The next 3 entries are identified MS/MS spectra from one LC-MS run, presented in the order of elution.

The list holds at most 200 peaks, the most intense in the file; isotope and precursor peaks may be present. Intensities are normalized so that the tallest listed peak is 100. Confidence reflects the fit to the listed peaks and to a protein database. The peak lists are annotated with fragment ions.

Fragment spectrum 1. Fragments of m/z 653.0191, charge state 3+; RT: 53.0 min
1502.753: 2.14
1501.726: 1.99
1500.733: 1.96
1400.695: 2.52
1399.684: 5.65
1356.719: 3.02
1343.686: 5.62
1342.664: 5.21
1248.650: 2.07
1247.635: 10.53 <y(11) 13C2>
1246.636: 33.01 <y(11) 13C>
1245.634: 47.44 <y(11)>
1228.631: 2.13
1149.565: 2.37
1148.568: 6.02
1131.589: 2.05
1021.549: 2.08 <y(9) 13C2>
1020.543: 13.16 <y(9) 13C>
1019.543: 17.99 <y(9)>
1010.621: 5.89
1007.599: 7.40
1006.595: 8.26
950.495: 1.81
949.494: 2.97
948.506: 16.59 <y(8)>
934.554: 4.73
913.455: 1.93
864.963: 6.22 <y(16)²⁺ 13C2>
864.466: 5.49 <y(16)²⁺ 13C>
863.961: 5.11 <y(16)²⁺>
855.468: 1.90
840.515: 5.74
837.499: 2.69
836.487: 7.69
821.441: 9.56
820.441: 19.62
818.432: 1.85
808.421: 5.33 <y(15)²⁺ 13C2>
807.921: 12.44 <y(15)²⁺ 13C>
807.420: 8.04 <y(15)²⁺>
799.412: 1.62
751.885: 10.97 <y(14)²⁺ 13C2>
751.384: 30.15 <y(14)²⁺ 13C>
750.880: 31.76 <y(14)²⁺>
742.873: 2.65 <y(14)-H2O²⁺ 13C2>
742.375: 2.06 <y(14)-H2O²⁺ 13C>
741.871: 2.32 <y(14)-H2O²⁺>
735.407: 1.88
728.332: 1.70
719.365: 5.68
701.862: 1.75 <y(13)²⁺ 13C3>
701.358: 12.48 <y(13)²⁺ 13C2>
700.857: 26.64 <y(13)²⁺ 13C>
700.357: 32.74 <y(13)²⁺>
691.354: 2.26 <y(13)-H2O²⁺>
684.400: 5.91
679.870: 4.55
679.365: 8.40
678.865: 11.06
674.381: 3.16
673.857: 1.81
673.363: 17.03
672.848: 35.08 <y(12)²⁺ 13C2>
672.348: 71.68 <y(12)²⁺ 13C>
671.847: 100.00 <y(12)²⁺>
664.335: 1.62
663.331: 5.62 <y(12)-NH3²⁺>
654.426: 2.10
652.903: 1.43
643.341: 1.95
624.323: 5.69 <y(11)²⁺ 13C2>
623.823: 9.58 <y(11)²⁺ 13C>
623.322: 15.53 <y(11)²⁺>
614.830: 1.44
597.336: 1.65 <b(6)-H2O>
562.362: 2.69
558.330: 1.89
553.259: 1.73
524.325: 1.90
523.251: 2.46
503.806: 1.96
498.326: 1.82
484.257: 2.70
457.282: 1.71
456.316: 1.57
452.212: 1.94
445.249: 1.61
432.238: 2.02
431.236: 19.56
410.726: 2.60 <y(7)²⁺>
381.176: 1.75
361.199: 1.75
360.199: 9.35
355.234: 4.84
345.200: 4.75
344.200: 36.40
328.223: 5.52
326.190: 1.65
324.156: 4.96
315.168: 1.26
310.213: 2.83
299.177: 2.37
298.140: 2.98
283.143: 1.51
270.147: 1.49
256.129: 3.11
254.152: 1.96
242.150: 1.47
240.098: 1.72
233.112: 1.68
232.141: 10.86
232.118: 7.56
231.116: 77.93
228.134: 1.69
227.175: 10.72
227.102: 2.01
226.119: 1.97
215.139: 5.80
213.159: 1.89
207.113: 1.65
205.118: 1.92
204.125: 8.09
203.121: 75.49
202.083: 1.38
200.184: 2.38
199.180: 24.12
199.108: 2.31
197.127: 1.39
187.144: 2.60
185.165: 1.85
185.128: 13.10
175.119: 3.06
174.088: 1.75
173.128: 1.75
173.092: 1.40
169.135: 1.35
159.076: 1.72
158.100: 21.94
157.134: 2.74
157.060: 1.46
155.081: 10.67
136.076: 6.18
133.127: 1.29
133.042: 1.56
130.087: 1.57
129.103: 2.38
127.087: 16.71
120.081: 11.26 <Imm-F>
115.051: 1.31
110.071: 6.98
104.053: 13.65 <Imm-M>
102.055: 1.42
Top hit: MVIITGPPEAQFKAQ(+0.98)GRI
ID confidence: 85%
Other contenders: something unlisted (15%)

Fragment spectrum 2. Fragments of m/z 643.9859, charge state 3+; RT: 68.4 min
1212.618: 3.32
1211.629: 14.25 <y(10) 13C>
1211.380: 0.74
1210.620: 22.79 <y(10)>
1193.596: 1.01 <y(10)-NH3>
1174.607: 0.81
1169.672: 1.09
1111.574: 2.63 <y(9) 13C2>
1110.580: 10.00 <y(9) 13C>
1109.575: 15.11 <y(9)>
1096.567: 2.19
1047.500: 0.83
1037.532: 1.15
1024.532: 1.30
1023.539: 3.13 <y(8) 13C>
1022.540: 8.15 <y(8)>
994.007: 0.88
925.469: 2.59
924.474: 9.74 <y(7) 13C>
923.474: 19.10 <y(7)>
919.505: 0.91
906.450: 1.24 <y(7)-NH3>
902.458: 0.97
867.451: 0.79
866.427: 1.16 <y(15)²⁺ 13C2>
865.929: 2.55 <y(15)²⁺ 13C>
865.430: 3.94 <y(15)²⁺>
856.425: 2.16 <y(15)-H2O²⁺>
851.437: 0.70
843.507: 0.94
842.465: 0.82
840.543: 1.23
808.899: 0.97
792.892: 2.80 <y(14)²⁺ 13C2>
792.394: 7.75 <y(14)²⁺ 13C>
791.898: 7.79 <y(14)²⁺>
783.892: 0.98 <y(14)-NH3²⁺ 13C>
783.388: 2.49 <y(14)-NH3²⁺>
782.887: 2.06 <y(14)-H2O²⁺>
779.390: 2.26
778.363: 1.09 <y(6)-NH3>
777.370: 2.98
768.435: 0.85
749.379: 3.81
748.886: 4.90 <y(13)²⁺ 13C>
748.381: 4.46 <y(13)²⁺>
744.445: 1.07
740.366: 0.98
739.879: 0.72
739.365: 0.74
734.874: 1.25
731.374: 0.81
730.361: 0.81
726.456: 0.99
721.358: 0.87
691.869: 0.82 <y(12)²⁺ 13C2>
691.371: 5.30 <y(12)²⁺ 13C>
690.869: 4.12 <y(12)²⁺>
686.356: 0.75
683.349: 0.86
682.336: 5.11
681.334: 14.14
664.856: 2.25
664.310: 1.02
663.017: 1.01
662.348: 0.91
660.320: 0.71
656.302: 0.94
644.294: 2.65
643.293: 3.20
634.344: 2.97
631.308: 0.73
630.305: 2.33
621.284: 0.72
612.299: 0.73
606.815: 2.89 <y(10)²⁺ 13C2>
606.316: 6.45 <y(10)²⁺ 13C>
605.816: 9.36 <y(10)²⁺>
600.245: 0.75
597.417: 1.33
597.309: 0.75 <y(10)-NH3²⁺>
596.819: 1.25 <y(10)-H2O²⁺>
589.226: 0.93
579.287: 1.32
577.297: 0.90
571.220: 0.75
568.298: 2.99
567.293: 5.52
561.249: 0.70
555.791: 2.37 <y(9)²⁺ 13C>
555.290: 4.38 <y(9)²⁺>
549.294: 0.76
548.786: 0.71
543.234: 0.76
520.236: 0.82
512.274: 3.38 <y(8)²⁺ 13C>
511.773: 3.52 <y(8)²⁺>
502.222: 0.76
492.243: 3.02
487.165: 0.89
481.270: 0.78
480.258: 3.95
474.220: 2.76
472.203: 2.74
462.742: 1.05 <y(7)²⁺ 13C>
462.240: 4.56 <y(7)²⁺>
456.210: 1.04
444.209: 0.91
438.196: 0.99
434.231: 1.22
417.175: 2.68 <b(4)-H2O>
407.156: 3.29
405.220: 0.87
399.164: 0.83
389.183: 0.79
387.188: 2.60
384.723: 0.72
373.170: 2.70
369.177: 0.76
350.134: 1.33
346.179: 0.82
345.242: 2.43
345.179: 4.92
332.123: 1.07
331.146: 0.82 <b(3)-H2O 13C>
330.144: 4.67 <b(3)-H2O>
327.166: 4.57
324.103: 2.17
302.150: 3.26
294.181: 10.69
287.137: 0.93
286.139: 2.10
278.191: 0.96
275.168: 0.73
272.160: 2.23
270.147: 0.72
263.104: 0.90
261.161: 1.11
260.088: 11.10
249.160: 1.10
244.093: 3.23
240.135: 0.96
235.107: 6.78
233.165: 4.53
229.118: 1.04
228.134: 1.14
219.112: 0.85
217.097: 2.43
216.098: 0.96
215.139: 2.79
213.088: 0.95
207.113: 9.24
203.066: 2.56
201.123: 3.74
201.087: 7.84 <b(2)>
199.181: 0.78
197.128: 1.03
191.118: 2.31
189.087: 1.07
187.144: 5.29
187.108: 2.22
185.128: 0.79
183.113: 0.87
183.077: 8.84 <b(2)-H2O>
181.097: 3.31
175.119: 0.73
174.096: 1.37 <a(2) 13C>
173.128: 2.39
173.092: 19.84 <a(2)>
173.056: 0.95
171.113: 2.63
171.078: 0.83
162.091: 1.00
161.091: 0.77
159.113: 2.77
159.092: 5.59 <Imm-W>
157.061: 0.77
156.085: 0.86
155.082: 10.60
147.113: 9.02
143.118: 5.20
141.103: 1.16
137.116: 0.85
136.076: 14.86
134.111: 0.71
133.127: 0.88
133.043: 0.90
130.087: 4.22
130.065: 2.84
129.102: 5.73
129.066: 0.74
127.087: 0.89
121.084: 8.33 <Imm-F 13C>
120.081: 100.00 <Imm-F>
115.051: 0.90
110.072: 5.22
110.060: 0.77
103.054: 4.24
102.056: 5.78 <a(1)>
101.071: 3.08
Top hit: EAFSDGITSVKN(+0.98)SWFKI
ID confidence: 90%

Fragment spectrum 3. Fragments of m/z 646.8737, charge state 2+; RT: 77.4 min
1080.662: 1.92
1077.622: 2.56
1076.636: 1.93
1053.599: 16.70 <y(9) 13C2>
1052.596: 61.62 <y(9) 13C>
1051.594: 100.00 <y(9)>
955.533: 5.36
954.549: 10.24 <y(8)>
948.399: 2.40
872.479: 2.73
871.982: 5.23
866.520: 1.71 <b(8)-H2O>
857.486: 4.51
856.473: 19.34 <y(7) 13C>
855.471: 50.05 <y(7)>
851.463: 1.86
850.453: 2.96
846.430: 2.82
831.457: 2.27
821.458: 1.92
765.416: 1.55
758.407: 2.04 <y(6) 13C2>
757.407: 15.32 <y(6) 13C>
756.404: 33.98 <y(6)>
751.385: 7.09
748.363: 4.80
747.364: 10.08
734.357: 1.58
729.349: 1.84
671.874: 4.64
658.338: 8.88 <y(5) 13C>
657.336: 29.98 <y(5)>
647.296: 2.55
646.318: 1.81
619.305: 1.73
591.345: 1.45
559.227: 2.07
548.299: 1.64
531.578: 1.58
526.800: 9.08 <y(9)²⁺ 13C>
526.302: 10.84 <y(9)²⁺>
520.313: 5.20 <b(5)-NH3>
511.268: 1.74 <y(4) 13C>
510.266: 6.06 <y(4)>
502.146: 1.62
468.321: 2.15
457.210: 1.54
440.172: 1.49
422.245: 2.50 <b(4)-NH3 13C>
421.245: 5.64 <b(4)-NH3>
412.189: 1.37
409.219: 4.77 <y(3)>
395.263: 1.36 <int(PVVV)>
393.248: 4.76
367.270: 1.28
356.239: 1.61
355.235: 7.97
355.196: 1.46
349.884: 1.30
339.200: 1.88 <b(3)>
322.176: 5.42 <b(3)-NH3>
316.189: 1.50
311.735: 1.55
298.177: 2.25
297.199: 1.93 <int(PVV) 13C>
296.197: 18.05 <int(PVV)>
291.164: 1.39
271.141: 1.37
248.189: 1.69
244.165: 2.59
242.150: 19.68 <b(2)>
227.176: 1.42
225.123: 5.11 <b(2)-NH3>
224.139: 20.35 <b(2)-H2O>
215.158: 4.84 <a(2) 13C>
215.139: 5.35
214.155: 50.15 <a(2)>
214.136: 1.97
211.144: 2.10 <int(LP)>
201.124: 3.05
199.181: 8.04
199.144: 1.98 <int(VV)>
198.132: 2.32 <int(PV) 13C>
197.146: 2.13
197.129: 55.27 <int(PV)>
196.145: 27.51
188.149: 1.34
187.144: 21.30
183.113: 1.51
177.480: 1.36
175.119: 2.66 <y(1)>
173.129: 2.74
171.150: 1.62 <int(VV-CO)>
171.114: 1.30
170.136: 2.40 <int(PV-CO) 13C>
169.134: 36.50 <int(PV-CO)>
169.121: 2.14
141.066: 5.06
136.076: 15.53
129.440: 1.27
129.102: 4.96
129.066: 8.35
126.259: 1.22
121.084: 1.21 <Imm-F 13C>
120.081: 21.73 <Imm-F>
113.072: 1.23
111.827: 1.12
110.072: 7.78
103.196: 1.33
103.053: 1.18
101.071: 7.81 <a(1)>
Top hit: QLPVVVFTFSR
ID confidence: 99%

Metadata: Sampled organism(s): Homo sapiens. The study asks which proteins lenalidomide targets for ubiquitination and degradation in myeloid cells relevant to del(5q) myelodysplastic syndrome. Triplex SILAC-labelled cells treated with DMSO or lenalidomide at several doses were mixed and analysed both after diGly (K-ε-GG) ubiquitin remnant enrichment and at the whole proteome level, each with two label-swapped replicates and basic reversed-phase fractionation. Recorded for this sample: extract: diGly (K-epsilon-GG) ubiquitin remnant enrichment; method: triplex SILAC (light/medium/heavy), basic reversed-phase fractionation, Q Exactive; silac mix: light DMSO, medium lenalidomide 1 uM, heavy lenalidomide 10 uM; fraction: 1. Spectra were acquired by HCD fragmentation.